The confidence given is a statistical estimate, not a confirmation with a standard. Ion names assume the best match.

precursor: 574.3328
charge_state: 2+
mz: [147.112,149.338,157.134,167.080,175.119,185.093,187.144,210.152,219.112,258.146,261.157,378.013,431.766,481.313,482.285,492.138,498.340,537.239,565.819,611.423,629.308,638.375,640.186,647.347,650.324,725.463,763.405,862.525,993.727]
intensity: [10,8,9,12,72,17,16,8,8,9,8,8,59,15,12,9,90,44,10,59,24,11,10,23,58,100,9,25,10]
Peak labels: 725.463 = y6; 498.340 = y4; 175.119 = y1; 431.766 = y7^2+; 611.423 = y5; 650.324 = b6; 537.239 = b5; 862.525 = y7; 185.093 = b2; 481.313 = y4-17; 482.285 = y8^2+; 167.080 = b2-18; 565.819 = p-17^2+; 258.146 = a3
Assignment: [+27.9949]-GVTHNIPLLR [fairly confident]
Share of listed intensity explained: 77% | Cleavages seen: 6 of 9 | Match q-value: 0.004 | Source protein: Propionyl-CoA carboxylase alpha chain, mitochondrial (pcca-1, Q19842) | Position in protein: 463-472 | Organism: Caenorhabditis elegans | Stretches of unproven order: G1-V2, P7-L9

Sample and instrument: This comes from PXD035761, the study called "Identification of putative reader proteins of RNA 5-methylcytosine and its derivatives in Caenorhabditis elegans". This sample is of Caenorhabditis elegans origin. Sample details: material: whole worm lysate, RNA bait pulldown; time: gravid adult; medium: NGM plates with E. coli HB101. Protein digestion was performed with trypsin. Measurements were performed with Q Exactive as the instrument. Fragment peaks have been charge-reduced to 1+ wherever their charge could be determined.